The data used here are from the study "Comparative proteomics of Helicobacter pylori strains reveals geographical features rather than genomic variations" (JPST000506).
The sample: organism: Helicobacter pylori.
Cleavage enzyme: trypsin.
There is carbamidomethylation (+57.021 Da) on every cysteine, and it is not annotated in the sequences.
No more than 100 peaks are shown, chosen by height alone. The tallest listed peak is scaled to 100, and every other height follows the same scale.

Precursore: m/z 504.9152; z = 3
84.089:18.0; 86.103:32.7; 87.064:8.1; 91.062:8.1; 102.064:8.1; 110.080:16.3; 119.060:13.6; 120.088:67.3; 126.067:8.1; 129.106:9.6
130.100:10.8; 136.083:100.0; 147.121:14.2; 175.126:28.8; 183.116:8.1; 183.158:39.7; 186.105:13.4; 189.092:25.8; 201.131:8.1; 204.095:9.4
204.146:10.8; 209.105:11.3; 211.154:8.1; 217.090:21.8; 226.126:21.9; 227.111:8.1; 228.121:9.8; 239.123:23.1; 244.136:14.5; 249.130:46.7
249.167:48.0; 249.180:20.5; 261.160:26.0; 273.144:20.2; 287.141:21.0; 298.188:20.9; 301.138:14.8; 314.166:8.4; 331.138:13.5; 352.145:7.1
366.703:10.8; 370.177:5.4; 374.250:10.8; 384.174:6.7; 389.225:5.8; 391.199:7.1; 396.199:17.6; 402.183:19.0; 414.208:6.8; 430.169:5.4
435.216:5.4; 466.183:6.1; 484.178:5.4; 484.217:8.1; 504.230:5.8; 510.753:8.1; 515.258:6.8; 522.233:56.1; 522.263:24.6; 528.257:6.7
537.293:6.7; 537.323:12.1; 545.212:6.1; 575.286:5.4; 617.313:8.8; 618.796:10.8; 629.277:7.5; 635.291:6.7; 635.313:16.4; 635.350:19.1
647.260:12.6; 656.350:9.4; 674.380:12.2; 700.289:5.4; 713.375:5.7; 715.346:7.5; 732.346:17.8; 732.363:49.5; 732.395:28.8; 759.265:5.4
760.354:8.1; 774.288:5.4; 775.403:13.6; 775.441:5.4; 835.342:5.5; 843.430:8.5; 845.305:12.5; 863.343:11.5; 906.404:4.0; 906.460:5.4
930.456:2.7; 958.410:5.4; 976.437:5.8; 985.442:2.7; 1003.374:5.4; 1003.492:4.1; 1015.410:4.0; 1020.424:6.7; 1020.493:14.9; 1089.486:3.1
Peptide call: YISENMTHYINK [probable, 90%]
Modifications: none
Calculated mass: 1511.7079 Da
Matched intensity: 13%
Neutral mass: 1511.724 Da
Matched peaks:
  261.160 y2
  374.250 y3
  537.293 y4
  674.380 y5
  775.403 y6
  906.460 y7
  1020.493 y8
  510.753 y8^2
  575.286 y9^2
  618.796 y10^2
  976.437 b8
  244.136 y2-NH3
  1003.492 y8-NH3
  958.410 b8-H2O
  249.167 a2